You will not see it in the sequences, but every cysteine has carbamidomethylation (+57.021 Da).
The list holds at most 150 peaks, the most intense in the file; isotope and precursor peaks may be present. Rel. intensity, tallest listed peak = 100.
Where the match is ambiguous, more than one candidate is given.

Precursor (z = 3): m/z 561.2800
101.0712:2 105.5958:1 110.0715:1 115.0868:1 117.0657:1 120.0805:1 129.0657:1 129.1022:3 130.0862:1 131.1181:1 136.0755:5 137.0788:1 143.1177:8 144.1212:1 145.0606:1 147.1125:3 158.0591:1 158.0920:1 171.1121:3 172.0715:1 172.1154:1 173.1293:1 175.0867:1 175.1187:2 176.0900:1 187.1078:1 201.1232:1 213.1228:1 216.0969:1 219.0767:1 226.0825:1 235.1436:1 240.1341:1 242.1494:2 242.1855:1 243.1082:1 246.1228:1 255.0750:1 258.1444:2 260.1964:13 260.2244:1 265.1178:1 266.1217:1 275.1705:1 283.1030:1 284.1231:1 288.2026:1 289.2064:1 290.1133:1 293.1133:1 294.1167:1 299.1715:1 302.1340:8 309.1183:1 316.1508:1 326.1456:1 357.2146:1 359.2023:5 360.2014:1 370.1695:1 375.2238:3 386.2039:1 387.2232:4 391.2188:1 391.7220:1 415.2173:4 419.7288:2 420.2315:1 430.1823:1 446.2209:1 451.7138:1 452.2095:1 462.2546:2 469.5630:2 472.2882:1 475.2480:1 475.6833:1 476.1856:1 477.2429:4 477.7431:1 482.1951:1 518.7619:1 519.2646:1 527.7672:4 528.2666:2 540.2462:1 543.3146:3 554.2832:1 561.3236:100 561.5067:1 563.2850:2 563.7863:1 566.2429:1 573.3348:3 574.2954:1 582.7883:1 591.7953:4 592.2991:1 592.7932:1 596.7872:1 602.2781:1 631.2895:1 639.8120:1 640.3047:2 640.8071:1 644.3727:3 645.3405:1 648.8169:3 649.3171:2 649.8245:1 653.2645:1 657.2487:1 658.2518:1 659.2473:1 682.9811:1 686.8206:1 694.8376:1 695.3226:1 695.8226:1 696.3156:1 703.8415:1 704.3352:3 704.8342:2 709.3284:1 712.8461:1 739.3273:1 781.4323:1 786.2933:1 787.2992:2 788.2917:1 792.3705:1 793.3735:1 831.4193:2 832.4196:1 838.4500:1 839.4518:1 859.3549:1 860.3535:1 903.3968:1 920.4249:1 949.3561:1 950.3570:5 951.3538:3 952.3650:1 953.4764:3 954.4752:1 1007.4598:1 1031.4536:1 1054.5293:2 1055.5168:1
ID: SGLQNGATN[+0.9840]GHATLPSR (almost certain)
Mods: deamidation on N9
Elemental formula: C68H112N24O26
Monoisotopic mass: 1680.8180 Da
Matched intensity: 25%
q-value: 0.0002
Protein: Uncharacterized protein (AXG93_685s1010, A0A176WGV0)
Protein positions: 327-343
Neutral mass: 1680.818 Da
Peak assignments: 359.2023 y_3; 527.7672 y_10²⁺; 591.7953 y_12²⁺; 477.2429 y_9²⁺; 704.3352 y_14-NH3²⁺; 648.8169 y_13²⁺; 573.3348 y_5; 644.3727 y_6; 953.4764 y_9; 101.0712 imm. Q; 258.1444 b_3; 640.3047 y_13-NH3²⁺; 1054.5293 y_10; 528.2666 y_10²⁺ isotope; 649.3171 y_13²⁺ isotope; 419.7288 y_8²⁺; 175.1187 y_1; 563.2850 y_11²⁺; 704.8342 y_14-NH3²⁺ isotope; 243.1082 internal-NGA; 391.2188 y_7²⁺; 472.2882 y_4; 582.7883 y_12-H2O²⁺; 592.2991 y_12²⁺ isotope; 838.4500 y_8; 145.0606 b_2; 110.0715 imm. H; 703.8415 y_14-H2O²⁺; 639.8120 y_13-H2O²⁺; 781.4323 y_7; 477.7431 y_9²⁺ isotope; 518.7619 y_10-H2O²⁺; 640.8071 y_13-NH3²⁺ isotope; 712.8461 y_14²⁺; 386.2039 b_4; 299.1715 internal-GLQ; 420.2315 y_8²⁺ isotope; 954.4752 y_9 isotope; 117.0657 a_2; 839.4518 y_8 isotope; 554.2832 y_11-H2O²⁺; 649.8245 y_13²⁺ 2nd isotope; 391.7220 y_7²⁺ isotope; 519.2646 y_10-H2O²⁺ isotope; 240.1341 b_3-H2O; 563.7863 y_11²⁺ isotope; 540.2462 b_6-NH3; 158.0920 y_1-NH3

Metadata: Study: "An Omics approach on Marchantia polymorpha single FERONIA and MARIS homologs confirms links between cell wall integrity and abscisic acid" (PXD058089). Sampled organism(s): Marchantia polymorpha. Recorded for this sample: run type: fraction series; material: thallus with rhizoids; pooled conditions: Tak-1, Tak-2, Mpfer-1, Mpmri-1; extract: strong cation exchange fractionation; fraction: SCX fraction 7. Proteins were cut into peptides with trypsin. Spectra from Q Exactive Plus, fragmentation method HCD.